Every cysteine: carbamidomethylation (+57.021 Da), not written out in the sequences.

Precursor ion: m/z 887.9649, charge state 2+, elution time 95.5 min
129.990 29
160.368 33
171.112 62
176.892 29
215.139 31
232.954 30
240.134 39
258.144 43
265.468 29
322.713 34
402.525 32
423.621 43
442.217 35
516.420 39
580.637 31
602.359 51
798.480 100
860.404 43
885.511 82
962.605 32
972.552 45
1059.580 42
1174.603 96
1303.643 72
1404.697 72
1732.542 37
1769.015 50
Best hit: GLSLTEDSSSPVISNLR
Match probability: 99%
Elemental formula: C74H127N21O29; Monoisotopic mass: 1773.9109 Da; Precursor mass error: +2.5 ppm; Explained intensity: 58%; Bond coverage: 10 of 16; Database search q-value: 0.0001; Source protein: Zgc:171452 (A0A671YRD9); Residues: 2-18
Identified fragments:
b2 171.112
internal LT 215.139
b3-H2O 240.134
b3 258.144
y5 602.359
y7 798.480
y8 885.511
y9 972.552
y10 1059.580
y11 1174.603
y12 1303.643
y13 1404.697

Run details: The sample material stems from Sparus aurata. Experimental condition: material: liver; trial: hypoxia; time: 48 h. Protease: trypsin. The mass spectrometer was Q Exactive.